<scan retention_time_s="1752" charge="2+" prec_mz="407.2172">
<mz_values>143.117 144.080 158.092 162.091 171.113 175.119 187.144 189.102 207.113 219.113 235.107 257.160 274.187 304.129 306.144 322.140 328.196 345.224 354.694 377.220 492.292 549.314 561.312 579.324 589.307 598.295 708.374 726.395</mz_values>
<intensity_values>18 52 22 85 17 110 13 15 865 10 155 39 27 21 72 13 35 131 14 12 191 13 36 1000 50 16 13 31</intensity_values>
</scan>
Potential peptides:
1. SFSFAVR (99%)
PTMs: none | Formula: C38H56N10O10 | Theoretical neutral mass: 812.4181 Da | Mass error: +2.2 ppm | Matched intensity: 91% | Measured neutral mass: 812.420 Da | Order taken from the database: none
Assigned peaks: 175.119 y1 | 274.187 y2 | 345.224 y3 | 492.292 y4 | 579.324 y5 | 726.395 y6 | 235.107 b2 | 322.140 b3 | 158.092 y1-NH3 | 257.160 y2-NH3 | 328.196 y3-NH3 | 561.312 y5-H2O | 354.694 y6-H2O++ | 304.129 b3-H2O | 207.113 a2 | 143.117 internal-AV-CO | 171.113 internal-AV | 219.113 internal-FA | 306.144 internal-SFA

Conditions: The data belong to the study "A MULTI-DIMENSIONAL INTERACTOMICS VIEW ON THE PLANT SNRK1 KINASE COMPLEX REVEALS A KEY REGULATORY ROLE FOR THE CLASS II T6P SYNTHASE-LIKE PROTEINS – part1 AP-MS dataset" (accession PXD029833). This sample is of Arabidopsis thaliana origin. Enzyme used for proteolysis: trypsin.